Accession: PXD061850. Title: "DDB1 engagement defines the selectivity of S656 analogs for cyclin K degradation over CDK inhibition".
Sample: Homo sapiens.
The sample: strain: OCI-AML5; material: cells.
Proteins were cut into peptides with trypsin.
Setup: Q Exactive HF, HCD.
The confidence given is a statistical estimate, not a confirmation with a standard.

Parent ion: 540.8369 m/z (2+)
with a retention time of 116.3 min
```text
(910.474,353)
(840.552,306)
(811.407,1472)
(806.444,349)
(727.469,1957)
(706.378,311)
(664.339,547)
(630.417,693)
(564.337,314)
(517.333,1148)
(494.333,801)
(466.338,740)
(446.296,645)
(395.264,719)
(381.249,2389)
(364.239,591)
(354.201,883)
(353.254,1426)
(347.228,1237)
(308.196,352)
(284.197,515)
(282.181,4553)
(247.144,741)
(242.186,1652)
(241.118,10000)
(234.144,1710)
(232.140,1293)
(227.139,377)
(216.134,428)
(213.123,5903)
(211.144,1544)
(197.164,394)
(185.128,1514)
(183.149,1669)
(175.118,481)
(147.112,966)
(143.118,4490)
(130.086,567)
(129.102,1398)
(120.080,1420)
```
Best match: [Delta:H(2)C(2)]-VDLPLAVLSK - 80%
Peak assignments: y1-H2O (129.102), y1-NH3 (130.086), y1 (147.112), int LP-CO (183.149), int LA (185.128), int LP (211.144), a2 (213.123), y2-H2O (216.134), y2 (234.144), b2 (241.118), int PLA (282.181), int LAV (284.197), y3 (347.228), b3 (354.201), y7^2+ (364.239), int PLAV (381.249), int LPLA (395.264), y4 (446.296), int PLAVL (494.333), y5 (517.333), b5 (564.337), y6 (630.417), y7 (727.469), y8 (840.552)